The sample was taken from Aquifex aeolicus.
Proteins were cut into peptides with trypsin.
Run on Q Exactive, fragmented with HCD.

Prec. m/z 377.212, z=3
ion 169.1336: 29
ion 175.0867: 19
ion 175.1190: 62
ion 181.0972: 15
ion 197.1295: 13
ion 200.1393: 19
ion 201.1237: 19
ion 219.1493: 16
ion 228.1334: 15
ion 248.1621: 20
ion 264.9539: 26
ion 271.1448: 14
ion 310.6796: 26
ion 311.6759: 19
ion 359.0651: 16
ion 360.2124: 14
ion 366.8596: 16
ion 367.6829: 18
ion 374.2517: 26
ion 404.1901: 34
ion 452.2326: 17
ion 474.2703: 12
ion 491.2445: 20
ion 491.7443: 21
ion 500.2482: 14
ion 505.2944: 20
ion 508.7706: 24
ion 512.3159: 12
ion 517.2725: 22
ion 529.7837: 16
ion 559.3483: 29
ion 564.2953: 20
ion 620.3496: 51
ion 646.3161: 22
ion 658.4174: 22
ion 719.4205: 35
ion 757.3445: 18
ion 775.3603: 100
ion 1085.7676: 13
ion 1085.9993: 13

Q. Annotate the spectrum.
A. b3-H2O(2+) = 169.1336, y1 = 175.1190, y3 = 404.1901, y7(2+) = 452.2326, y4-NH3 = 500.2482, y8(2+) = 508.7706, y4 = 517.2725, y5 = 646.3161, y6-H2O = 757.3445, y6 = 775.3603

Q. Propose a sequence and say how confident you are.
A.
#1 ILKEELNDR (very strong)

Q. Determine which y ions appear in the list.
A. y1, y3, y4, y5, y6, y7 and y8.

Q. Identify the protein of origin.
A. Cytoplasmic axial filament protein (cafA, O67311), residues 139 to 147.

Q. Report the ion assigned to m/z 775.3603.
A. m/z 775.3603 is y6: the last 6 residues (EELNDR), charge 1+.